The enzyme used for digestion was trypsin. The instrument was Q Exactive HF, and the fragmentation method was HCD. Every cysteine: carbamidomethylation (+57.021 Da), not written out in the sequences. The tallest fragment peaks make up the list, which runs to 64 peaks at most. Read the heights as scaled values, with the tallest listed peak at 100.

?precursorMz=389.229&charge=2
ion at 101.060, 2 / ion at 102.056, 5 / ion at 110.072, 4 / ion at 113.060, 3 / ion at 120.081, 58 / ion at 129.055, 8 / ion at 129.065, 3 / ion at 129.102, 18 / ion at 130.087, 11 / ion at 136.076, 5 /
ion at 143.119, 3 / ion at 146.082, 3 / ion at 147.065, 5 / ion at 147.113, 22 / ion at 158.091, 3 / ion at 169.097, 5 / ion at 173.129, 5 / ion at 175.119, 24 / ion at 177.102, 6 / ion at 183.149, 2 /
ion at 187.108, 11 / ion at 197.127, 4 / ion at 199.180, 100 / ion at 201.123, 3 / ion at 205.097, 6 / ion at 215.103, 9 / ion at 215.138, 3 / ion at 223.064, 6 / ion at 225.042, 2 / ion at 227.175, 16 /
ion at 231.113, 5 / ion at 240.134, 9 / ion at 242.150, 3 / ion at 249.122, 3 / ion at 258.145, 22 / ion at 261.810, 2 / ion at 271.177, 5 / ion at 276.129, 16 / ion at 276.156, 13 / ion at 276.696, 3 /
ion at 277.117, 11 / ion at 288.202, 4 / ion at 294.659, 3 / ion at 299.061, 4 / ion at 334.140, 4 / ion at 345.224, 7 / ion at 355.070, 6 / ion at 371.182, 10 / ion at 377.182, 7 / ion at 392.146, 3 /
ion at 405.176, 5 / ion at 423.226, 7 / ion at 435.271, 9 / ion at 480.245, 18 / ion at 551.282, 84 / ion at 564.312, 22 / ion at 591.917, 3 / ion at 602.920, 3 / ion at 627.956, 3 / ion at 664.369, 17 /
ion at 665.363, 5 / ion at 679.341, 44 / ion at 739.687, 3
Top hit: LIAGFEK (confidence 0.99)
Modified residues: none
Chemical formula: C37H60N8O10
Theoretical neutral mass: 776.4432 Da
Bonds covered: 6 of 6
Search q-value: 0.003
Observed mass: 776.443 Da
Order taken from the database: none
Fragment matches: 102.056: immonium E; 120.081: immonium F; 129.065: AG internal; 129.102: y1-H2O; 130.087: y1-NH3; 147.113: y1; 177.102: GF-CO internal; 199.180: a2; 205.097: GF internal; 227.175: b2; 242.150: IAG internal; 249.122: FE-CO internal; 258.145: y2-H2O; 276.156: y2; 277.117: FE internal; 334.140: GFE internal; 405.176: AGFE internal; 423.226: y3; 480.245: y4; 551.282: y5; 664.369: y6